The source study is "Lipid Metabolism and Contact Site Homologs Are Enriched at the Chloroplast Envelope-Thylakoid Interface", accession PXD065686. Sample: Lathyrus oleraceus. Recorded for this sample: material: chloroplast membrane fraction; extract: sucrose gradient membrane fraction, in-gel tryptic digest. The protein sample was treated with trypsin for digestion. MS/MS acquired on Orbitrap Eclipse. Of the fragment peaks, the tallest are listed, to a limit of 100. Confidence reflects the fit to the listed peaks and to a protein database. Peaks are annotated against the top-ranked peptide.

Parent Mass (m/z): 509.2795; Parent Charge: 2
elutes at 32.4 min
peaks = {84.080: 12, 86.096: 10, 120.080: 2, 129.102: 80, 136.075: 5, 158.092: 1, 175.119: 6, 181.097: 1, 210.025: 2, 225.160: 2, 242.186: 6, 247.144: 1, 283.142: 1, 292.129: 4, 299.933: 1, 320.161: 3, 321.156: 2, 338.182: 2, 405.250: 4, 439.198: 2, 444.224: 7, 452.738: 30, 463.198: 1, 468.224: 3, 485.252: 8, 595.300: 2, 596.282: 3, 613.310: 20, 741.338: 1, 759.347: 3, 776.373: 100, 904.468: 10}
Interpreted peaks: 175.119 = y1 +R, 338.182 = y2 +Y, 485.252 = y3 +F, 613.310 = y4 +Q, 776.373 = y5 +Y, 904.468 = y6 +K, 452.738 = y6^2, 242.186 = b2 +IK, 405.250 = b3 +Y, 158.092 = y1-NH3, 321.156 = y2-NH3, 468.224 = y3-NH3, 595.300 = y4-H2O, 596.282 = y4-NH3, 759.347 = y5-NH3, 444.224 = y6-NH3^2, 225.160 = b2-NH3, 292.129 = internal YQ, 439.198 = internal YQF, 84.080 = imm(K-NH3), 86.096 = imm(L/I), 120.080 = imm(F), 136.075 = imm(Y)
Sequence: IKYQFYR
Match confidence: 99%
Molecular formula: C50H72N12O11
Error: +0.1 ppm
Matched intensity: 72%
Bond coverage: 6 of 6
Observed mass: 1016.544 Da
Order not shown by the fragments: none